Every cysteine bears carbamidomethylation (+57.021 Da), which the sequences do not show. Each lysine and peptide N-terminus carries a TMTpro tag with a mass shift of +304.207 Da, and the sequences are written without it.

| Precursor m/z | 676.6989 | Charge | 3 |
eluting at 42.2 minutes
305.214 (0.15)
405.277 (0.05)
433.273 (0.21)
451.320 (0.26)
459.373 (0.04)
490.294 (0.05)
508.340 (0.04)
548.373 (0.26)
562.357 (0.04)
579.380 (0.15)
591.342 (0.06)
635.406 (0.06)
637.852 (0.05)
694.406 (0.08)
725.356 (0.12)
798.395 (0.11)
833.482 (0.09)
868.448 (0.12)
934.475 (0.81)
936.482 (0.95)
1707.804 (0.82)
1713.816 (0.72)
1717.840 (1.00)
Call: QGTYGGYFRDQK 0.99
Theoretical neutral mass: 2027.0722 Da
Backbone bonds with an ion: 7 of 11
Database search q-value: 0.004
Peak annotations: 305.214 is tag ion, 405.277 is a1, 433.273 is b1, 451.320 is y1, 490.294 is b2, 562.357 is y2-17, 579.380 is y2, 591.342 is b3, 694.406 is y3, 725.356 is b10(2+), 833.482 is y4-17, 868.448 is b6

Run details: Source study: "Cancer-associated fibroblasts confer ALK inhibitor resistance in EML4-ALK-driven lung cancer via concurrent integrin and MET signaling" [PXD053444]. Organism of origin: Homo sapiens. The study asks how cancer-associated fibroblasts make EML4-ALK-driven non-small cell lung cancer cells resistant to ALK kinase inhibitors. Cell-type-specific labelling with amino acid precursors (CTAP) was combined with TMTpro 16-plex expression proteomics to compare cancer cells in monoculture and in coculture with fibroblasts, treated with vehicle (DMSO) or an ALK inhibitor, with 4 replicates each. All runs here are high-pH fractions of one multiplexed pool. Conditions of this sample: run type: fraction series; extract: whole proteome (no phospho-enrichment); tmt channels: vehicle (DMSO) or ALK inhibitor (AL1), monoculture or coculture with fibroblasts, 4 replicates each; fraction: 17. The proteins had been digested by trypsin. The mass spectrometer used for acquisition was Q Exactive.